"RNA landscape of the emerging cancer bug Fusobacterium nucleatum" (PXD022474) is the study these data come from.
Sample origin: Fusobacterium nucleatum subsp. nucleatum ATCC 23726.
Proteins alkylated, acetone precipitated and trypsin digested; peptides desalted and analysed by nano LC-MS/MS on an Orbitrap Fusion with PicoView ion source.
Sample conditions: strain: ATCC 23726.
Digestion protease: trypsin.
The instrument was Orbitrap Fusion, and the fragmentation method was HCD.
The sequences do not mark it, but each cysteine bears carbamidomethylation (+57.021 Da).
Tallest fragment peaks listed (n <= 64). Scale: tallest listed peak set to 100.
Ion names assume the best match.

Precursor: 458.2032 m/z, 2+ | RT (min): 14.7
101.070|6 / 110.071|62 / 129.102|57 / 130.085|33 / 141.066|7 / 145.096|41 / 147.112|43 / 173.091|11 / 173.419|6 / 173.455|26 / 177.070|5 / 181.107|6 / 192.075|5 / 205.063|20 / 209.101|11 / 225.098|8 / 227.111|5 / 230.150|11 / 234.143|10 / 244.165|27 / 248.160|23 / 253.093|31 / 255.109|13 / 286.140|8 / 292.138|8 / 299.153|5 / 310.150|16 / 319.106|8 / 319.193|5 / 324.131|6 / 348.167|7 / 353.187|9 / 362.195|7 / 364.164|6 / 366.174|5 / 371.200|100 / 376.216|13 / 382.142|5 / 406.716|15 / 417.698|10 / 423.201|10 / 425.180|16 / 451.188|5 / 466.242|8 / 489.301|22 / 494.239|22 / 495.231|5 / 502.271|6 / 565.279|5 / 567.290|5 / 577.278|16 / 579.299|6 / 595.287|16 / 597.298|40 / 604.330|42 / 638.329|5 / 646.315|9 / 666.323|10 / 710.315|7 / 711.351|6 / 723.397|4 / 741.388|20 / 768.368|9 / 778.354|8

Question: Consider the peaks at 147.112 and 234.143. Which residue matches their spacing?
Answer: The residue mass of serine (S) is 87.032, which matches the gap of 87.031.

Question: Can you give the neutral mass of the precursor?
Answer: 914.392 Da. Working: subtract the proton mass 1.00728 from the m/z, then multiply by 2.

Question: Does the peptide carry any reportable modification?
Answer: Yes. The peptide carries the following: oxidation on M1.

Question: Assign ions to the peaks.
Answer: 147.112 is y1 +K, 234.143 is y2 +S, 371.200 is y3 +H, 597.298 is y5 +PE, 299.153 is y5++, 711.351 is y6 +N, 768.368 is y7 +G, 205.063 is b2 +M(ox)G, 319.106 is b3 +N, 129.102 is y1-H2O, 130.085 is y1-NH3, 353.187 is y3-H2O, 579.299 is y5-H2O, 141.066 is b2-CH4SO, 255.109 is b3-CH4SO, 177.070 is a2, 110.071 is imm H

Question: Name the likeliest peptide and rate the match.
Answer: M(ox)GNPEHSK
Chance of being right: 99%
Competing matches: none close

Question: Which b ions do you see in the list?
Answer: b2 and b3.

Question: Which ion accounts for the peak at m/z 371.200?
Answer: You are looking at y3 at m/z 371.200, which corresponds to the last 3 residues (HSK), charge 1+.

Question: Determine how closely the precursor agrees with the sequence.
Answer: theoretical_mz=458.2031; error=+0.3 ppm.